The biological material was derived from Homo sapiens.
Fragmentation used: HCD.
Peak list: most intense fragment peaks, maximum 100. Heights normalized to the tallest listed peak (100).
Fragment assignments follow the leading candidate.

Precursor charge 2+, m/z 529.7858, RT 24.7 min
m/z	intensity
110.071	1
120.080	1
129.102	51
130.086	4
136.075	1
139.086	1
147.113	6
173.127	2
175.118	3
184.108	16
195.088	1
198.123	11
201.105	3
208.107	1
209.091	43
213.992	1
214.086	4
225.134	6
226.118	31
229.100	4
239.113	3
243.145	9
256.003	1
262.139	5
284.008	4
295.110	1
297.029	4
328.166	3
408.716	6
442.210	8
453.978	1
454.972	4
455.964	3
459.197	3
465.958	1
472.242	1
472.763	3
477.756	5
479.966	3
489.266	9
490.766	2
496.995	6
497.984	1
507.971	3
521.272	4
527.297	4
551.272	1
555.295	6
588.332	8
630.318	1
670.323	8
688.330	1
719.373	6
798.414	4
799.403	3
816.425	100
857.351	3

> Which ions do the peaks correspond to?
* 816.425 = y7+
* 129.102 = y1-H2O+
* 226.118 = b2-NH3+
* 489.266 = y4+
* 243.145 = b2+
* 588.332 = y5+
* 670.323 = internal PMVNLD
* 442.210 = internal PMVN
* 225.134 = b2-H2O+
* 555.295 = internal PMVNL
* 408.716 = y7++
* 147.113 = y1+
* 719.373 = y6+
* 262.139 = y2+
* 521.272 = p-NH3++
* 229.100 = internal PM
* 798.414 = y7-H2O+
* 130.086 = y1-NH3+
* 328.166 = internal PMV
* 472.763 = y8++
* 799.403 = y7-NH3+
* 201.105 = internal PM-CO
* 472.242 = y4-NH3+

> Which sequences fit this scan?
NKPMVNLDK [0.99]

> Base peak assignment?
m/z 816.425 = y7+; the last 7 residues (PMVNLDK), charge 1+.

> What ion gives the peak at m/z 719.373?
The peak at m/z 719.373 belongs to y6+, i.e. the last 6 residues (MVNLDK), charge 1+.

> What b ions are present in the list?
b2.